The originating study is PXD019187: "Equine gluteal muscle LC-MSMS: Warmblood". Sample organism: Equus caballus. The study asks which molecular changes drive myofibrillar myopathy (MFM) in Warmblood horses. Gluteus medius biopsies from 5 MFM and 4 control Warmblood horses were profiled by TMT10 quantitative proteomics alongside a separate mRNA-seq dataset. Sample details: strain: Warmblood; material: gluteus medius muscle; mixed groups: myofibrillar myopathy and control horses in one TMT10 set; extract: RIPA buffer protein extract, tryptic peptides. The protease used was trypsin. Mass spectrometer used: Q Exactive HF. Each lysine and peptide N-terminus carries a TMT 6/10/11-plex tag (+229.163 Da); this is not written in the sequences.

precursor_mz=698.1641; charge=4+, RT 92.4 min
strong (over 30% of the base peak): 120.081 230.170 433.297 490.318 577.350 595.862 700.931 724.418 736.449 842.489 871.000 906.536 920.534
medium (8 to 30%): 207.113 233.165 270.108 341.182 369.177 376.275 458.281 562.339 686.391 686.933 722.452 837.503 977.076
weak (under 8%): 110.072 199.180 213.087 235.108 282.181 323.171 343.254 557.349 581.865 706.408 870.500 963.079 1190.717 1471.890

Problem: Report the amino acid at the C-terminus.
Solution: K, that is, lysine.

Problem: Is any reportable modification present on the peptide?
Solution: No.

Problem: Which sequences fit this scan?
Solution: LDVEFKPLAPDGVLLFSGGK
Probability: 0.99
Also possible: none in contention

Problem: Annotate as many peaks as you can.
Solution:
- 577.350: y_4
- 871.000: b_12++
- 490.318: y_3
- 736.449: b_9++
- 920.534: b_13++
- 120.081: imm F
- 724.418: y_5
- 595.862: b_6++
- 230.170: tag ion
- 842.489: b_11++
- 700.931: b_8++
- 433.297: y_2
- 977.076: b_14++
- 270.108: PDG internal
- 376.275: y_1
- 458.281: b_2
- 837.503: y_6
- 207.113: FS-CO internal
- 686.391: b_4
- 369.177: PDGV internal
- 1190.717: b_6
- 213.087: PD internal
- 235.108: FS internal
- 706.408: y_5-H2O
- 343.254: b_1
- 557.349: b_3
- 1471.890: b_9
- 282.181: PLA internal

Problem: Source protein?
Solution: Basement membrane-specific heparan sulfate proteoglycan core protein (HSPG2, F7DMY7), residues 3987 to 4006.

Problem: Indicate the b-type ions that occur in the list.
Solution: b1, b2, b3, b4, b6, b8, b9, b11, b12, b13 and b14.